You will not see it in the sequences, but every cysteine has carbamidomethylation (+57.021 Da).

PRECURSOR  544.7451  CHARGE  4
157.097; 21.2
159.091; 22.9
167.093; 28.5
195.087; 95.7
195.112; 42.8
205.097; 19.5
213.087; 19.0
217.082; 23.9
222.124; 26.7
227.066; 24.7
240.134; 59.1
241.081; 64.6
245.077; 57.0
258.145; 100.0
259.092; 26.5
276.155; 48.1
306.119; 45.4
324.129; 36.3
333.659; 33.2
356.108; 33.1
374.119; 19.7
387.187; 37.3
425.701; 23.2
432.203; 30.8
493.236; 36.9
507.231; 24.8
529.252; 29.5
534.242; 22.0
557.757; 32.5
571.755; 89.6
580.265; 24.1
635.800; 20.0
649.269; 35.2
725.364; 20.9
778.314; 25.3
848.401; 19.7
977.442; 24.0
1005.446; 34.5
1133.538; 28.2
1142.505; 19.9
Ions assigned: {"276.155": "y_2 +EK", "534.242": "y_4 +EE", "649.269": "y_5 +D", "778.314": "y_6 +E", "195.087": "b_2 +HG", "324.129": "b_3 +E", "333.659": "b_5^2 +WR", "425.701": "b_7^2 +PS", "507.231": "b_8^2 +Y", "1142.505": "b_9 +E", "571.755": "b_9^2", "635.800": "b_10^2 +K", "258.145": "y_2-18", "387.187": "y_3-18", "306.119": "b_3-18", "167.093": "a_2", "217.082": "internal ED-28", "227.066": "internal ED-18", "241.081": "internal EE-18", "245.077": "internal ED", "259.092": "internal EE", "356.108": "internal EDE-18", "374.119": "internal EDE", "529.252": "internal GEWR", "159.091": "imm W"}
Top hit: HGEWRPSYEKQEDEEEK - 99%
PTMs: none; Elemental formula: C93H134N26O35; Calculated monoisotopic mass: 2174.9505 Da; Intensity explained: 69%; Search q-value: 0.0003; Order not shown by the fragments: H1-G2, W4-R5, P6-S7, E16-K17

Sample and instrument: Digest: trypsin. Which fragmentation method? HCD.